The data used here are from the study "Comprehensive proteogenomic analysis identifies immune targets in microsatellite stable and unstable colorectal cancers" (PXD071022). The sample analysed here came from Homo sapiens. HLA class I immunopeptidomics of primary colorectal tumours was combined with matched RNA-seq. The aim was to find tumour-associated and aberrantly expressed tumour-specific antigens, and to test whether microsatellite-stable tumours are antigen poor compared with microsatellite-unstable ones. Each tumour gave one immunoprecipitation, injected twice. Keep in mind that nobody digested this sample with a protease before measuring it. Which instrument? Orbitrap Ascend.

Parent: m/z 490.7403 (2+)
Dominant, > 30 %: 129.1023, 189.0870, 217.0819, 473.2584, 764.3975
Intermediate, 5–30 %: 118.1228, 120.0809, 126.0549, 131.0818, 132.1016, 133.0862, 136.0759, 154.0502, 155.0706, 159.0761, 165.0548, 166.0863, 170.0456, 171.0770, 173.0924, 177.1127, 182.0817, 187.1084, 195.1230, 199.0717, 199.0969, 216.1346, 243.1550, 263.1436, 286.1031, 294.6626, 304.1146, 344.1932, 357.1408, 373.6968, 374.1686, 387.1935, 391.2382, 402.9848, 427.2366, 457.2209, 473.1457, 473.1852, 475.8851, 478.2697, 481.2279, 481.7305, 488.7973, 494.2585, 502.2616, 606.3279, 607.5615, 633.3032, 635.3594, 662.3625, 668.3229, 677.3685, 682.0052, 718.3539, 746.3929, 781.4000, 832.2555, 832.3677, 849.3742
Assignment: SESAQSKML [99%]
Elemental formula: C39H69N11O16S
Theoretical neutral mass: 979.4644 Da
Error: +1.6 ppm
Cleavages seen: 7 of 8
Observed mass: 979.466 Da
Fragment annotation:
- 764.3975: y7
- 189.0870: a2
- 217.0819: b2
- 216.1346: internal SK
- 478.2697: y4
- 606.3279: y5
- 849.3742: b8
- 481.7305: p-H2O++
- 677.3685: y6
- 263.1436: y2
- 746.3929: y7-H2O
- 344.1932: internal QSK
- 199.0717: b2-H2O
- 131.0818: internal SA-CO
- 391.2382: y3
- 294.6626: y5-H2O++
- 159.0761: internal SA
- 374.1686: internal SAQS
- 286.1031: b3-H2O
- 132.1016: y1
- 304.1146: b3
- 373.6968: y7-H2O++
- 357.1408: b4-H2O